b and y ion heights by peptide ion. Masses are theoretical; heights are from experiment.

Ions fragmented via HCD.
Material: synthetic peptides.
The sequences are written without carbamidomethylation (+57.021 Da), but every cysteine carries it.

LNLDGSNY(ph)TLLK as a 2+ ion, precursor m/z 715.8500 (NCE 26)
(147.113, 110) "y1"
(228.134, 999) "b2"
(260.197, 80) "y2"
(341.218, 160) "b3"
(373.281, 40) "y3"
(456.245, 160) "b4"
(474.329, 70) "y4"
(488.231, 30) "y8 2+"
(513.267, 20) "b5"
(545.744, 40) "y9 2+"
(600.299, 10) "b6"
(602.286, 310) "y10 2+"
(659.308, 120) "y11 2+"
(717.358, 80) "y5"
(831.401, 140) "y6"
(918.433, 160) "y7"
(975.455, 639) "y8"
(1058.419, 10) "b9"
(1090.482, 729) "y9"
(1171.503, 20) "b10"
(1203.566, 390) "y10"
(1284.587, 20) "b11"
(1317.609, 30) "y11"

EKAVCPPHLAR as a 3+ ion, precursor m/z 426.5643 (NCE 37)
(175.119, 200) "y1"
(246.156, 120) "y2"
(248.653, 220) "y4 2+"
(258.145, 20) "b2"
(297.180, 390) "y5 2+"
(329.182, 40) "b3"
(345.706, 500) "y6 2+"
(359.240, 280) "y3"
(425.721, 120) "y7 2+"
(496.299, 340) "y4"
(588.281, 10) "b5"
(593.352, 879) "y5"
(690.405, 999) "y6"
(850.435, 250) "y7"
(949.504, 20) "y8"

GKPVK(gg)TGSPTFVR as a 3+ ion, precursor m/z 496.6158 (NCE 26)
(175.119, 20) "y1"
(186.124, 340) "b2"
(274.187, 10) "y2"
(310.182, 370) "y5 2+"
(312.695, 40) "b5 2+"
(353.698, 40) "y6 2+"
(363.219, 30) "b6 2+"
(382.245, 40) "b4"
(391.730, 20) "b7 2+"
(421.256, 90) "y3"
(432.732, 10) "y8 2+"
(435.246, 130) "b8 2+"
(522.303, 110) "y4"
(534.296, 20) "b10 2+"
(553.801, 100) "y9 2+"
(603.336, 30) "y10 2+"
(619.356, 500) "y5"
(624.383, 30) "b5"
(651.862, 999) "y11 2+"
(706.388, 90) "y6"
(725.430, 20) "b6"
(763.410, 150) "y7"
(782.452, 30) "b7"
(864.457, 120) "y8"
(869.484, 130) "b8"
(1106.595, 20) "y9"

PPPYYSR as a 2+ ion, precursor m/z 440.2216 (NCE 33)
(175.119, 210) "y1"
(195.113, 60) "b2"
(262.151, 40) "y2"
(343.169, 350) "y5 2+"
(391.695, 579) "y6 2+"
(425.214, 150) "y3"
(588.278, 230) "y4"
(685.330, 999) "y5"
(782.383, 350) "y6"

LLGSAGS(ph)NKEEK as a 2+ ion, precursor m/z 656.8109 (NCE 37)
(147.113, 490) "y1"
(227.175, 999) "b2"
(276.155, 290) "y2"
(284.197, 360) "b3"
(405.198, 230) "y3"
(533.293, 270) "y4"
(647.336, 210) "y5"
(1086.446, 150) "y10"

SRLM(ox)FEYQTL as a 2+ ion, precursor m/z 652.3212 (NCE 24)
(132.102, 120) "y1"
(233.150, 969) "y2"
(244.140, 40) "b2"
(326.168, 60) "b5 2+"
(357.224, 20) "b3"
(361.208, 100) "y3"
(390.689, 90) "b6 2+"
(472.221, 240) "b7 2+"
(504.260, 200) "b4"
(524.271, 50) "y4"
(536.250, 350) "b8 2+"
(586.774, 989) "b9 2+"
(651.328, 140) "b5"
(780.371, 629) "b6"
(800.383, 20) "y6"
(943.434, 519) "b7"
(1071.493, 999) "b8"
(1172.541, 100) "b9"

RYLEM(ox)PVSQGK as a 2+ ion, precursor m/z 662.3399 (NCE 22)
(147.113, 290) "y1"
(204.134, 879) "y2"
(320.172, 50) "b2"
(332.193, 320) "y3"
(419.225, 999) "y4"
(433.256, 110) "b3"
(453.231, 140) "b7 2+"
(562.298, 500) "b4"
(589.287, 300) "b10 2+"
(615.346, 709) "y6"
(709.334, 799) "b5"
(905.455, 729) "b7"
(992.487, 280) "b8"
(1120.546, 589) "b9"
(1167.571, 100) "y10"
(1177.567, 300) "b10"